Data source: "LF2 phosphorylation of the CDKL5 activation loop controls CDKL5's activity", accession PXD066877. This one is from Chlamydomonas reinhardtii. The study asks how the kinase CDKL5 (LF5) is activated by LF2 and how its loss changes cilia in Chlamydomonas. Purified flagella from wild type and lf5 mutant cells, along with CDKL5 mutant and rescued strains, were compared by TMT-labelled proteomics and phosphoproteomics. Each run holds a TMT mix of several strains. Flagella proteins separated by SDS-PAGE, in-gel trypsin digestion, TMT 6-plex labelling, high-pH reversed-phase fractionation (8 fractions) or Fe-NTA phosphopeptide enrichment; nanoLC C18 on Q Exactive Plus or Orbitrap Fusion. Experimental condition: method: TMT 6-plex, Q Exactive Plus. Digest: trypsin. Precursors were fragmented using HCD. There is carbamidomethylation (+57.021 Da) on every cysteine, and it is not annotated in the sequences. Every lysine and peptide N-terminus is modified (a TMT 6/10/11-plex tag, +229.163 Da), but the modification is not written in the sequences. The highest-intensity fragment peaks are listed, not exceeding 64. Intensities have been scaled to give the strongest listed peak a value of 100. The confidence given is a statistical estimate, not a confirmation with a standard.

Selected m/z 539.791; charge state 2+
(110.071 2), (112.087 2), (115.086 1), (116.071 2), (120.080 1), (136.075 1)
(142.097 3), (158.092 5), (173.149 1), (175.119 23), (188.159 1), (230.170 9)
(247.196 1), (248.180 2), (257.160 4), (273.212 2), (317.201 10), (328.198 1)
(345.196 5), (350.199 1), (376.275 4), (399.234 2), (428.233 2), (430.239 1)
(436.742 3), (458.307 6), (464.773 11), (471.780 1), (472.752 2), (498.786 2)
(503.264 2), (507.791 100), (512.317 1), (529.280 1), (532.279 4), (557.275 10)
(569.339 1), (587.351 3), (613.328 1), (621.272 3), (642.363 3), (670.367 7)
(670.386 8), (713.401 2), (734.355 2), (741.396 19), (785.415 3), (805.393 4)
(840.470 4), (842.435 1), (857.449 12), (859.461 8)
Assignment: DM[Oxidation]ELAVR
Confidence: confident, 99%
Modified residues: oxidation on M2; Elemental formula: C42[13C]4H80N11[15N]O15S; Explained intensity: 70%; Bonds covered: 6 of 6; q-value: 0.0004; Protein: Calponin-homology (CH) domain-containing protein (CHLRE_17g704300v5, A0A2K3CP55); Residues whose order the peaks leave open: none
Explained peaks: 507.791 -> parent-CH4SO^2, 175.119 -> y_1, 741.396 -> b_5-CH4SO, 557.275 -> b_3-CH4SO, 317.201 -> a_1, 230.170 -> cleaved tag, 670.386 -> y_6-CH4SO, 458.307 -> y_4, 158.092 -> y_1-NH3, 345.196 -> b_1, 257.160 -> y_2-NH3, 805.393 -> b_5, 621.272 -> b_3, 587.351 -> y_5, 734.355 -> b_4, 112.087 -> imm. R-NH3, 428.233 -> b_2-CH4SO, 569.339 -> y_5-H2O, 328.198 -> y_3-NH3